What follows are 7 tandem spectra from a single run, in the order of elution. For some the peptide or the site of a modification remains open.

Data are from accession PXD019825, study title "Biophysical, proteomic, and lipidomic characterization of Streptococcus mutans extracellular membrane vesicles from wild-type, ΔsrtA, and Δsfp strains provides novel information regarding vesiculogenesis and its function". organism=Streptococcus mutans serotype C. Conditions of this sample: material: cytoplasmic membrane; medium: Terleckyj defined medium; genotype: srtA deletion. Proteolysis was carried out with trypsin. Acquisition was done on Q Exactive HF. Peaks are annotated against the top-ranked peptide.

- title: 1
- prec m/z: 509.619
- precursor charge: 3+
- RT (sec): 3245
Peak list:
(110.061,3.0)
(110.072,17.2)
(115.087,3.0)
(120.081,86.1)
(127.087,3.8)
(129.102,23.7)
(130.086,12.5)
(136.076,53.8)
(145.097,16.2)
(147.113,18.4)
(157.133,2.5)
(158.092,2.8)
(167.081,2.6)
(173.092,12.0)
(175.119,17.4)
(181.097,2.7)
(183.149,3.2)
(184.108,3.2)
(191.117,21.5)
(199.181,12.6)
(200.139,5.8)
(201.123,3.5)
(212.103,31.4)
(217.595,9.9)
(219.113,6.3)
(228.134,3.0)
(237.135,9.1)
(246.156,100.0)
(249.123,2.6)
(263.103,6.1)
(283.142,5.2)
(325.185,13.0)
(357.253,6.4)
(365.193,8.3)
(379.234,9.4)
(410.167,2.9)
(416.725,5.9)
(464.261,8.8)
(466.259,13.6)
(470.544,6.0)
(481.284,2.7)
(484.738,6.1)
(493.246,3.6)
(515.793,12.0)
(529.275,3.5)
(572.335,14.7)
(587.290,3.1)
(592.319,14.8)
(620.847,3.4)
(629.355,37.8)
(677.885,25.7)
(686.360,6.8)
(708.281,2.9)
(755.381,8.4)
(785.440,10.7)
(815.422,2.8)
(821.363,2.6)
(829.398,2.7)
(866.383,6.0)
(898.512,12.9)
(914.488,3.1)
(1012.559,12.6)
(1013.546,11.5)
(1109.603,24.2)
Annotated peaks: 175.119 is y1+; 246.156 is y2+; 181.097 is y3++; 529.275 is y5+; 416.725 is y7++; 466.259 is y8++; 515.793 is y9++; 572.335 is y10++; 629.355 is y11++; 677.885 is y12++; 173.092 is b2+; 158.092 is y1-NH3+; 815.422 is y7-NH3+; 914.488 is y8-NH3+; 1012.559 is y9-H2O+; 1013.546 is y9-NH3+; 620.847 is y11-NH3++; 145.097 is a2+; 184.108 is PN-CO internal; 200.139 is NL-CO internal; 212.103 is PN internal; 228.134 is NL internal; 325.185 is PNL internal; 120.081 is immonium F
Proposed sequence: ATPNLVVFRPADAR, secure
Monoisotopic mass: 1525.8365 Da | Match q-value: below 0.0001

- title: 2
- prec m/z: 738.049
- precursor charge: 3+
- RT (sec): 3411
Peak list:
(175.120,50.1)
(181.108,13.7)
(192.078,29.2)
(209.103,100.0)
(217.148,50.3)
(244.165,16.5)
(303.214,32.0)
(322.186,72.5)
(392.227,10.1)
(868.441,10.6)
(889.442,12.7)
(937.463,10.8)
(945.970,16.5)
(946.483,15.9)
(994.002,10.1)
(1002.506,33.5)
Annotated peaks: 175.120 is y1+; 889.442 is y15++; 945.970 is y16++; 1002.506 is y17++; 209.103 is b2+; 322.186 is b3+; 937.463 is y16-NH3++; 994.002 is y17-NH3++; 181.108 is a2+
Proposed sequence: AHLIEEGYDEAMGVRPLRR, uncertain

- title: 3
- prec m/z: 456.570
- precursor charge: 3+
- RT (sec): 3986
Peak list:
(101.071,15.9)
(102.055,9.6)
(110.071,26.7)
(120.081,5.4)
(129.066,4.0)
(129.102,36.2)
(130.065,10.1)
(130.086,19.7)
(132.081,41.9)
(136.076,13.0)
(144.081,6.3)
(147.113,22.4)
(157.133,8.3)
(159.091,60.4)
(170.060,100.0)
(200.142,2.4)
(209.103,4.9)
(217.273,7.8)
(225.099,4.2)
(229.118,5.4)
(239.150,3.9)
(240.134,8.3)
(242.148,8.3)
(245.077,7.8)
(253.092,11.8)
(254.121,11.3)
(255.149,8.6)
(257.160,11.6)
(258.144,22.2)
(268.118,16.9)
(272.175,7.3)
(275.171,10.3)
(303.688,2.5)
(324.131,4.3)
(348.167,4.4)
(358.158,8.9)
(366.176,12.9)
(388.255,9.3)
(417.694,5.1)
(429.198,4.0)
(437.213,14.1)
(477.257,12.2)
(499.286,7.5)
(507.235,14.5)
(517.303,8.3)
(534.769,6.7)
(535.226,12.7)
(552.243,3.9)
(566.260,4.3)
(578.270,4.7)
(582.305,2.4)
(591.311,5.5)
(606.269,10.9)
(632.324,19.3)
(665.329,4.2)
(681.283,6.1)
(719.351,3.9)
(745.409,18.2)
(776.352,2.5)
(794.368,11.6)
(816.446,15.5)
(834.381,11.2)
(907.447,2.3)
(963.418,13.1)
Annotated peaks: 147.113 is y1+; 275.171 is y2+; 388.255 is y3+; 517.303 is y4+; 632.324 is y5+; 745.409 is y6+; 816.446 is y7+; 477.257 is y8++; 534.769 is y9++; 591.311 is y10++; 129.102 is y1-H2O+; 130.086 is y1-NH3+; 257.160 is y2-H2O+; 258.144 is y2-NH3+; 499.286 is y4-H2O+; 582.305 is y10-H2O++; 272.175 is a2+; 324.131 is DHA internal; 358.158 is LDE internal; 366.176 is LDH internal; 429.198 is ALDE internal; 437.213 is LDHA internal; 101.071 is immonium Q; 102.055 is immonium E; 110.071 is immonium H; 159.091 is immonium W
Proposed sequence: WLDHALDELQK, secure
Monoisotopic mass: 1366.6881 Da | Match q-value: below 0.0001

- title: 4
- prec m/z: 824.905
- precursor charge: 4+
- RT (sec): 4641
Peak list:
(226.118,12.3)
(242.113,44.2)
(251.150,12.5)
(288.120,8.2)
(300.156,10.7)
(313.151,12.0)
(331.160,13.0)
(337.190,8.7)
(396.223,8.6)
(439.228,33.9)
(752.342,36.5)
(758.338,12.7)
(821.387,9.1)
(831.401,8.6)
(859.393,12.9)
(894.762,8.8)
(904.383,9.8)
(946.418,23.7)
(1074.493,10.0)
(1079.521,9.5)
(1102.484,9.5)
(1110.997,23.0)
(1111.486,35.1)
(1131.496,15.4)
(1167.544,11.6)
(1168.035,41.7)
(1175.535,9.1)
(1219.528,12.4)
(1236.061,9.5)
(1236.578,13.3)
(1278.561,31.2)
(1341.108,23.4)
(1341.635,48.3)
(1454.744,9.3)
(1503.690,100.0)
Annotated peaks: 439.228 is y3+; 758.338 is y6+; 859.393 is y7+; 946.418 is y8+; 1074.493 is y9+; 1131.496 is y10+; 1278.561 is y11+; 1503.690 is y13+; 752.342 is y13++; 1110.997 is y19++; 1167.544 is y20++; 1236.061 is y21++; 331.160 is b4+; 1102.484 is y19-NH3++; 242.113 is b3-H2O+; 313.151 is b4-H2O+; 226.118 is PQ internal; 251.150 is IH internal
Proposed sequence: TTGALTAPIHLSTTYQHPQFGQSTGFDYTR, probable
Monoisotopic mass: 3295.5898 Da | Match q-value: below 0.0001

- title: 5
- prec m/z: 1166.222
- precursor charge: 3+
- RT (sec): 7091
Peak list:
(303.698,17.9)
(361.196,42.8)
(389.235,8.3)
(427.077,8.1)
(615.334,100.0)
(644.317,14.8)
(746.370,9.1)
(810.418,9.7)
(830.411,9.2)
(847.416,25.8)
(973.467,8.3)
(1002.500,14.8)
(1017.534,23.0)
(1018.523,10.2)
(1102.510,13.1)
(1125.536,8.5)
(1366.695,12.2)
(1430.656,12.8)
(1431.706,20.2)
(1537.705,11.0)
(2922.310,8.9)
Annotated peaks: 389.235 is y3+; 615.334 is y5+; 746.370 is y6+; 847.416 is y7+; 1017.534 is y9+; 1537.705 is y14+; 810.418 is b7+; 973.467 is b8+; 1102.510 is b9+; 1366.695 is b12-CH4SO+
Proposed sequence: VLHALEM(ox)YESLQASIEEGDSNFGITMPEIEK, probable
Monoisotopic mass: 3495.6426 Da | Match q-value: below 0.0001

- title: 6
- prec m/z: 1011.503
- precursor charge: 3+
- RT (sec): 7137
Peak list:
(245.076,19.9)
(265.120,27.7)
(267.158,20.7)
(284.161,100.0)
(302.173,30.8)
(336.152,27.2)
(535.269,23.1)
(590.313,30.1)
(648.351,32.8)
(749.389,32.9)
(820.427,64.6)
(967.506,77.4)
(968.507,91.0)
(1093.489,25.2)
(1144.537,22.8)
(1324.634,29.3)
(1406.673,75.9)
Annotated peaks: 535.269 is y5+; 648.351 is y6+; 749.389 is y7+; 820.427 is y8+; 967.506 is y9+; 1324.634 is y12+; 302.173 is b3+; 284.161 is b3-H2O+; 245.076 is DE internal; 968.507 is y9+ M+1
Proposed sequence: STIMNVLTDNKQYEADELFATLDATTK, uncertain

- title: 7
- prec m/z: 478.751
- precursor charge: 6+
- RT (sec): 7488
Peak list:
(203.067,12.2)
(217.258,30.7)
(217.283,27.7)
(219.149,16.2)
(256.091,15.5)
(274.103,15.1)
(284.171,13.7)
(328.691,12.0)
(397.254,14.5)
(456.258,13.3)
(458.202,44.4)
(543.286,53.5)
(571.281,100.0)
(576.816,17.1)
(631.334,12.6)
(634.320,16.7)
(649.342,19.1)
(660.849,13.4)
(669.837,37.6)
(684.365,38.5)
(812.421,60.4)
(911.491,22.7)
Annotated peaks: 284.171 is y2+; 397.254 is y3+; 649.342 is y5+; 576.816 is y9++; 634.320 is y10++; 669.837 is y11++; 458.202 is b4+; 571.281 is b5+; 684.365 is b6+; 812.421 is b7+; 911.491 is b8+; 456.258 is b8++; 631.334 is y5-H2O+; 660.849 is y11-H2O++; 543.286 is a5+; 203.067 is DS internal; 256.091 is DSA-H2O internal; 274.103 is DSA internal
Proposed sequence: DREGLLQVFVDSAVADFDKLHDLHK, probable
Monoisotopic mass: 2866.4614 Da | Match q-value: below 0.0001